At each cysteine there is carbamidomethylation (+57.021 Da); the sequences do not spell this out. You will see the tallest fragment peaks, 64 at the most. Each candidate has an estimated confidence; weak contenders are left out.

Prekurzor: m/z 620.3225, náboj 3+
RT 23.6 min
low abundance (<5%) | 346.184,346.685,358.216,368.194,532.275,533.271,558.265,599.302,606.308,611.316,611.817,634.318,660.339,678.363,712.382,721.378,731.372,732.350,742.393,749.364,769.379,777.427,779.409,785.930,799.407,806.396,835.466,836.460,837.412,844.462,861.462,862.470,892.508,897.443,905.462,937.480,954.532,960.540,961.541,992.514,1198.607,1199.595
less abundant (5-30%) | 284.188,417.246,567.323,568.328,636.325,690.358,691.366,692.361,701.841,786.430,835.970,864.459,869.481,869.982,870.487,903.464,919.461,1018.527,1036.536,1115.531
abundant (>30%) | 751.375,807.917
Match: MLIVMRPDATAQDIER, probability 99%
Modified residues: none; Monoisotopic mass: 1857.9441 Da; Cleavages seen: 11 of 15; Neutral mass: 1857.946 Da
Ion assignments:
b3 358.216
y3 417.246
y4 532.275
y10(2+) 558.265
y11(2+) 636.325
y5 660.339
y12(2+) 701.841
y6 731.372
y13(2+) 751.375
y14-17(2+) 799.407
y14(2+) 807.917
y15(2+) 864.459
y8 903.464
y10 1115.531

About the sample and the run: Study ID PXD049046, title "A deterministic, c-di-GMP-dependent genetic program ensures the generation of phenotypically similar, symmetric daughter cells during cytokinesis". The sample under study is from Myxococcus xanthus. Experimental condition: material: cells; treatment: biotin 100 µM and cephalexin 35 µg/ml; time: 4 h; medium: 1% CTT liquid medium; extract: streptavidin enrichment of biotinylated proteins, on-bead tryptic digest. The digesting enzyme was trypsin. Spectra were recorded on Orbitrap Exploris 480 using HCD fragmentation.